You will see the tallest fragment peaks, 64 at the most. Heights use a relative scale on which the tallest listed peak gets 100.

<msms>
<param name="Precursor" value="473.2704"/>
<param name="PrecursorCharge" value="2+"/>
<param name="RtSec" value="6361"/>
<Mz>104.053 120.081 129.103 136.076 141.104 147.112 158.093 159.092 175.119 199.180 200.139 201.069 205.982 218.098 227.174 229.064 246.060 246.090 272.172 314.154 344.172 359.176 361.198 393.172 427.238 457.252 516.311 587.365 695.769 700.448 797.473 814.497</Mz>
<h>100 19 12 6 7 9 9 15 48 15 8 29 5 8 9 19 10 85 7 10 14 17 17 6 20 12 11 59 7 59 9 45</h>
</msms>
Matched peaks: 104.053: imm M | 158.093: y1-NH3 | 159.092: imm W | 175.119: y1 | 199.180: LI-CO internal | 218.098: a2 | 227.174: LI internal | 229.064: b2-NH3 | 246.090: b2 | 344.172: y2-NH3 | 359.176: b3 | 361.198: y2 | 457.252: y3-NH3 | 587.365: y4 | 700.448: y5 | 797.473: y6-NH3 | 814.497: y6
Leading candidate: MNLILWR
Reliability: 0.99
Molecular formula: C44H72N12O9S; Monoisotopic mass: 944.5266 Da; Bonds covered: 5 of 6; From protein: Phosphohistidine phosphatase (sixA, Q1LLC2); Position in protein: 1-7; Taxon: Cupriavidus metallidurans; Observed mass: 944.526 Da; Residues the ladder does not order: none

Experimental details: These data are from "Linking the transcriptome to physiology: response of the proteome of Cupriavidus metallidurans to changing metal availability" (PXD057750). The sample comes from Cupriavidus metallidurans CH34. Sample details: medium: Tris-buffered mineral salt medium with sodium gluconate. Digest: trypsin. The instrument was Orbitrap Exploris 480, and the fragmentation method was HCD.